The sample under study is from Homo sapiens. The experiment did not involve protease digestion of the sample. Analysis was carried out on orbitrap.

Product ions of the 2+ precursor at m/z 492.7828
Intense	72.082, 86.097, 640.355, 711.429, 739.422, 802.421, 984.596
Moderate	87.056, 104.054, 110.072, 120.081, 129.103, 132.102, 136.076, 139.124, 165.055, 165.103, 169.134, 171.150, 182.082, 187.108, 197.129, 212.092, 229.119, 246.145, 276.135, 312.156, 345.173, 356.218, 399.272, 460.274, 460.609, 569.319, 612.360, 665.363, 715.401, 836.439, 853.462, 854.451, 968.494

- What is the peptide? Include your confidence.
  QRVGQAVNL 0.99

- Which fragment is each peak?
  72.082 is imm V, 86.097 is imm L/I, 87.056 is imm N, 132.102 is y1, 229.119 is y2-NH3, 246.145 is y2, 569.319 is b5, 612.360 is a6, 640.355 is b6, 711.429 is a7, 739.422 is b7, 836.439 is b8-NH3, 853.462 is b8

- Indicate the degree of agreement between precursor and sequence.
  By calculation the m/z is 492.7829, which means an error of -0.2 ppm.

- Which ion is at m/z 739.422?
  The peak at m/z 739.422 is assigned to b7, which represents the first 7 residues (QRVGQAV), charge 1+.